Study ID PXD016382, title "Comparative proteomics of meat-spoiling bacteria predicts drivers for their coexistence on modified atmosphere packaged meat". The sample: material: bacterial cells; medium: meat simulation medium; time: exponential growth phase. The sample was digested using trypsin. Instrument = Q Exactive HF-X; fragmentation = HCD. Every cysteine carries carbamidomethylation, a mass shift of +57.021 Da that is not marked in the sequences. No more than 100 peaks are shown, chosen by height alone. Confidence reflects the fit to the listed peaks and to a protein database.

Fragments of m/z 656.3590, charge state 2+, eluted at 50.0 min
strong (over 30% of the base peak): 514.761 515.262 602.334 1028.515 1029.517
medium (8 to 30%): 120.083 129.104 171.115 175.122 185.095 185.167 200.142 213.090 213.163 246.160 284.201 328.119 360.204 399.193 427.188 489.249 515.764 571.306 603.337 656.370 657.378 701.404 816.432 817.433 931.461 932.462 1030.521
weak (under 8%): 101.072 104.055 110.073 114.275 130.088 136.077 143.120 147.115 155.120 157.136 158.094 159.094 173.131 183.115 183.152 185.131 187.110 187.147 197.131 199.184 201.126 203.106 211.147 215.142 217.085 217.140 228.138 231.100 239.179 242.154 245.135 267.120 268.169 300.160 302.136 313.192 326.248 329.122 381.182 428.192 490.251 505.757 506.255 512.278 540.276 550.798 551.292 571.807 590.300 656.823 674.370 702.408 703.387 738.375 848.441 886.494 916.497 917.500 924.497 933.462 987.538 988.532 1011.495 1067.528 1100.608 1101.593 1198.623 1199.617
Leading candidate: LGLPDDVIENAR
Reliability: very strong, 99%
Elemental formula: C56H94N16O20
Monoisotopic mass: 1310.6830 Da
Mass error: +15.6 ppm
Bond coverage: 11 of 11
Protein: Endonuclease MutS2 (mutSB, A0A1D2L830)
Species: Brochothrix thermosphacta
Measured neutral mass: 1310.703 Da
Order not fixed by the main ion series: none
Interpreted peaks: a2 143.12, y1-NH3 158.09, b2 171.12, y1 175.12, int. LP-CO 183.15, int. PD-CO 185.10, int. VI-CO 185.17, int. LP 211.15, int. PD 213.09, int. VI 213.16, y2 246.16, int. GLP 268.17, b3 284.20, int. PDD 328.12, int. PDD M+1 329.12, y3 360.20, int. PDDV 427.19, int. PDDV M+1 428.19, y4 489.25, y4 M+1 490.25, y9-H2O²⁺ 505.76, y9-H2O²⁺ M+1 506.26, y9²⁺ 514.76, y9²⁺ M+1 515.26, y9²⁺ M+2 515.76, int. PDDVI 540.28, y10²⁺ 571.31, y10²⁺ M+1 571.81, y5 602.33, y5 M+1 603.34, y6 701.40, y6 M+1 702.41, y7 816.43, y7 M+1 817.43, y8 931.46, y8 M+1 932.46, y8 M+2 933.46, y9-NH3 1011.50, y9 1028.52, y9 M+1 1029.52, y9 M+2 1030.52, y11 1198.62, y11 M+1 1199.62